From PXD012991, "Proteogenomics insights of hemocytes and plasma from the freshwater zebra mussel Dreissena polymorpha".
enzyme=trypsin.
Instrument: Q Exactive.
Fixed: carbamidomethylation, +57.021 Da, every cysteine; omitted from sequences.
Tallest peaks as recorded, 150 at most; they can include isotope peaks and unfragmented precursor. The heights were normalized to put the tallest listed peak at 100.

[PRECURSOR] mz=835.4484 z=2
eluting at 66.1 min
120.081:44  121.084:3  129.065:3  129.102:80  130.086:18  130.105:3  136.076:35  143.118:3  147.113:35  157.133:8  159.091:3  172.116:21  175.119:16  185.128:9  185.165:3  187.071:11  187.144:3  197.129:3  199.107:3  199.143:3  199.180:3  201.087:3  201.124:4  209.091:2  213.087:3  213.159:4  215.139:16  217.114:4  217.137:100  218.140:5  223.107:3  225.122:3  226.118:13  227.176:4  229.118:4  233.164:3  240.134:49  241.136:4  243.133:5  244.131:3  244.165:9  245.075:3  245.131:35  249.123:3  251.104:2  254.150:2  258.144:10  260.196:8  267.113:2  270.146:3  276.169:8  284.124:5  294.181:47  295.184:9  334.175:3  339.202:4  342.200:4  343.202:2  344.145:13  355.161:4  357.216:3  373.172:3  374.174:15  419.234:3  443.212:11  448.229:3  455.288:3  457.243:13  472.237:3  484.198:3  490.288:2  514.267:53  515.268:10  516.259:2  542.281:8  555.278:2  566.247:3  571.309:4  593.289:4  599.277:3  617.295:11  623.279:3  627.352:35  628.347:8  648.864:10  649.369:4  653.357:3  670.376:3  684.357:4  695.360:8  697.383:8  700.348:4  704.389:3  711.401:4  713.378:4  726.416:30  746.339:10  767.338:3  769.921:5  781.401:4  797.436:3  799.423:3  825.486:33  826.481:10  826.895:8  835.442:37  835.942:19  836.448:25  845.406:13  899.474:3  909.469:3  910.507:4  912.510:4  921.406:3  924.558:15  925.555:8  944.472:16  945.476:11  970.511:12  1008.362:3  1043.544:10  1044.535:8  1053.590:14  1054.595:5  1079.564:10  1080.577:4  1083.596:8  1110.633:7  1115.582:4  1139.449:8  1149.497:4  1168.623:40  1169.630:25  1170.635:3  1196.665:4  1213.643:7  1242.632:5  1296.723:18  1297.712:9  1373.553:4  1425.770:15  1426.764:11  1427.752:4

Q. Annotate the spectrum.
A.
147.11	y1
294.18	y2
457.24	y3
514.27	y4
627.35	y5
726.42	y6
825.49	y7
924.56	y8
1053.59	y9
1168.62	y10
1296.72	y11
648.86	y11++
1425.77	y12
713.38	y12++
769.92	y13++
245.13	b2
374.17	b3
617.30	b5
746.34	b6
845.41	b7
944.47	b8
1043.54	b9
1213.64	b11
129.10	y1-H2O
130.09	y1-NH3
276.17	y2-H2O
599.28	b5-H2O
217.14	a2
835.44	parent++
185.17	internal VI-CO
199.14	internal VV
201.12	internal EV-CO
213.16	internal VI
215.14	internal IE-CO
225.12	internal IE-H2O
229.12	internal EV
240.13	internal EK-H2O
243.13	internal IE
244.13	internal KD
245.08	internal DE
258.14	internal EK
334.18	internal IGY
344.15	internal DEV
355.16	internal EKD-H2O
373.17	internal EKD
443.21	internal DEVV
472.24	internal KDEV
120.08	Imm-F
136.08	Imm-Y
121.08	Imm-F iso1
130.11	y1-H2O iso1
218.14	a2 iso1
241.14	internal EK-H2O iso1
295.18	y2 iso1
515.27	y4 iso1
649.37	y11++ iso1
835.94	parent++ iso1
836.45	parent++ iso2
925.56	y8 iso1
945.48	b8 iso1
1054.60	y9 iso1
1169.63	y10 iso1
1170.64	y10 iso2
1426.76	y12 iso1

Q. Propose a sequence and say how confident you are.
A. MIEKDEVVVIGYFK
Conf.: very strong, 99%

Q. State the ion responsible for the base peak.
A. Peak m/z 217.137 -> a2: the first 2 residues (MI), charge 1+, minus CO.

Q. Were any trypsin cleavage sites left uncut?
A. Yes, 1; the enzyme did not cut after K4.

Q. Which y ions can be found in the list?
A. y1, y2, y3, y4, y5, y6, y7, y8, y9, y10, y11, y12 and y13.